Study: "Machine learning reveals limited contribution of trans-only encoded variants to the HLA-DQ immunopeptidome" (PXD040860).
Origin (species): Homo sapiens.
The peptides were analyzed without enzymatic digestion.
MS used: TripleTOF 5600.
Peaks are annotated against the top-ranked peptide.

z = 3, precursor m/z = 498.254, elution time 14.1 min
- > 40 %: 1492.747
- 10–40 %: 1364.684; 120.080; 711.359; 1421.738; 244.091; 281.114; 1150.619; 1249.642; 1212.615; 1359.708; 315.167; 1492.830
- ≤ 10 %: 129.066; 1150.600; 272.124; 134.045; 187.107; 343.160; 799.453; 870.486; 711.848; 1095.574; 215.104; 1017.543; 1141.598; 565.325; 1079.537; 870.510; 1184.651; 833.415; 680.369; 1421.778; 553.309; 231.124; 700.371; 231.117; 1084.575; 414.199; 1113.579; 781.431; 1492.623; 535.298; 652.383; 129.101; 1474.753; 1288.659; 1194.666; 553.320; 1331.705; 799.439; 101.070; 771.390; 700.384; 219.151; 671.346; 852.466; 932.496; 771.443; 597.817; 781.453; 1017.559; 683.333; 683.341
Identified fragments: {"y1 +D": 134.045, "y2 +F": 281.114, "y7": 833.415, "y8 +V": 932.496, "y9 +F": 1079.537, "y10 +A": 1150.600, "y11 +V": 1249.642, "y12 +D": 1364.684, "y13 +G": 1421.738, "y13^2+": 711.359, "b2 +AG": 129.066, "b3 +D": 244.091, "b4 +V": 343.160, "b5 +A": 414.199, "b11": 1113.579, "b12 +V": 1212.615, "b13 +F": 1359.708, "b13^2+": 680.369, "b8-17": 771.390, "b11-18": 1095.574, "b12-18": 1194.666, "b12-18^2+": 597.817, "b13-18^2+": 671.346, "a2": 101.070, "a4": 315.167, "a12": 1184.651, "a13": 1331.705, "prec": 1492.747, "internal DV-28": 187.107, "internal DV": 215.104, "internal GDV": 272.124, "F immonium": 120.080}
Sequence: AGDVAFVKHSTVFD
Probability: 99%
Modified residues: none; Elemental formula: C68H101N17O21; Calculated mass: 1491.7358 Da; Explained intensity: 74%; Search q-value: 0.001; Protein: Serotransferrin (TF, Q29443); Protein's organism: Bos taurus; Measured neutral mass: 1491.740 Da; Order taken from the database: K8-T11